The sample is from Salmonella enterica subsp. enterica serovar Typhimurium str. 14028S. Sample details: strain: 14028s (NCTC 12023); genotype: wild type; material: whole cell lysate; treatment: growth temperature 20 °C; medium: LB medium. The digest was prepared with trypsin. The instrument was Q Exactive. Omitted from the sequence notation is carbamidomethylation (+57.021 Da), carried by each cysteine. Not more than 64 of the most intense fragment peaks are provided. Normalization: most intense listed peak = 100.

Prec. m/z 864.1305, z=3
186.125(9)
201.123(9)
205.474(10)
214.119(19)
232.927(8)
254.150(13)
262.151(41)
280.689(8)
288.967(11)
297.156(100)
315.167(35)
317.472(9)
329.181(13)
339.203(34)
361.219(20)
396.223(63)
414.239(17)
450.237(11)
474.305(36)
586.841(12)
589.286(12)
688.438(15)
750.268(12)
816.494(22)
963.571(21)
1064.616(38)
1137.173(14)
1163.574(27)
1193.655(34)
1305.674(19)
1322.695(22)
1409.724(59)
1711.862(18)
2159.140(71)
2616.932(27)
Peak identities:
186.125	a(2)
201.123	int. TV
214.119	b(2)
262.151	y(2)
297.156	b(3)-18
315.167	b(3)
329.181	int. TVQ
339.203	int. QPI
361.219	y(3)
396.223	b(4)-18
414.239	b(4)
474.305	y(4)
688.438	y(6)
816.494	y(7)
963.571	y(8)
1064.616	y(9)
1193.655	y(10)
1305.674	y(11)-17
1322.695	y(11)
1409.724	y(12)
2159.140	y(19)-18
Proposed peptide: (+43.01)-GITVQPIQSTISEETFQTLLVSR
ID confidence: fairly high
Mods: carbamylation on the N-terminus; Chemical formula: C113H188N30O39; Monoisotopic mass: 2589.3650 Da; Explained intensity: 78%; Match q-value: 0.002; Neutral mass: 2589.370 Da; Stretches of unproven order: G1-I2, Q5-I11, T18-L19, S22-R23